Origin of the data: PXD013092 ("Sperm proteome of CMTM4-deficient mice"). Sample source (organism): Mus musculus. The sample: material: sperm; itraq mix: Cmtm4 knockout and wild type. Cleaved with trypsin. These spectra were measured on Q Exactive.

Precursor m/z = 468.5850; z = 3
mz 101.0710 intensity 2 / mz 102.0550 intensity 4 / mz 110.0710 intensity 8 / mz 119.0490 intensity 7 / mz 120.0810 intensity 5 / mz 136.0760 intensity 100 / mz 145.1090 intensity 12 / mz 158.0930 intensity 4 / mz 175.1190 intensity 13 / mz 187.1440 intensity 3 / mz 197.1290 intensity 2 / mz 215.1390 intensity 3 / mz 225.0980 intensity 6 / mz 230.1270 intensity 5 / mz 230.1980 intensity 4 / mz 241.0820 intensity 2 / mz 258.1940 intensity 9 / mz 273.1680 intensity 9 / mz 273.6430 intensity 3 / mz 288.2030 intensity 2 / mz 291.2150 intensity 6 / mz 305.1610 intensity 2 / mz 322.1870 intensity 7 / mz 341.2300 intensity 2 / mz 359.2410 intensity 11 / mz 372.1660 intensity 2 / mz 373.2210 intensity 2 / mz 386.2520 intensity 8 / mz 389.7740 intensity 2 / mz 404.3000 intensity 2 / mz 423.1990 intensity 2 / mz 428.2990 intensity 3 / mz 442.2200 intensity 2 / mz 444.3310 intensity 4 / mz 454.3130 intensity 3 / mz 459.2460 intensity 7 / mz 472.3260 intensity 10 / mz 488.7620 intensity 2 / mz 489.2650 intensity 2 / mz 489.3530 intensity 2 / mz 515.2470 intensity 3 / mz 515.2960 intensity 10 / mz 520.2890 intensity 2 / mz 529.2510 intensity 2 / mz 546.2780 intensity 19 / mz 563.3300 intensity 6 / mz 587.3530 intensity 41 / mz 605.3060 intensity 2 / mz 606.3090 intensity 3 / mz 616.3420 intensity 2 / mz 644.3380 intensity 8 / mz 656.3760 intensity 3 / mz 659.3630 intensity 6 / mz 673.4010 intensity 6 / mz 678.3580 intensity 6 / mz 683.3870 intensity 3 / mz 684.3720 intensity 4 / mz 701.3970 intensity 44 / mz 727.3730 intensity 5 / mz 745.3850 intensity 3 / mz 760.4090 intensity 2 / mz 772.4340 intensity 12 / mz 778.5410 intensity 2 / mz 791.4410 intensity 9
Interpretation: [+144.1021]-QIEETLSHFR 0.99
Chemical formula: C59[13C]3H98N17[15N]O19
Calculated mass: 1402.7327 Da
Error: +0.4 ppm
Bonds covered: 9 of 9
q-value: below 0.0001
From protein: Hexokinase-1 (Hk1, P17710)
Residues: 525-534
Organism: Mus musculus
Peak annotations:
y1 +R	175.1190
y2 +F	322.1870
y3 +H	459.2460
y3++	230.1270
y4 +S	546.2780
y4++	273.6430
y5 +L	659.3630
y6 +T	760.4090
b1 +[+144.1021]-Q	273.1680
b2 +I	386.2520
b3 +E	515.2960
b4 +E	644.3380
b5 +T	745.3850
y1-NH3	158.0930
y2-NH3	305.1610
y3-NH3	442.2200
y4-NH3	529.2510
b5-H2O	727.3730
b9-H2O++	606.3090
a4	616.3420
internal SHF	372.1660
imm(Q)	101.0710
imm(E)	102.0550
imm(H)	110.0710
imm(F)	120.0810
whole tag	145.1090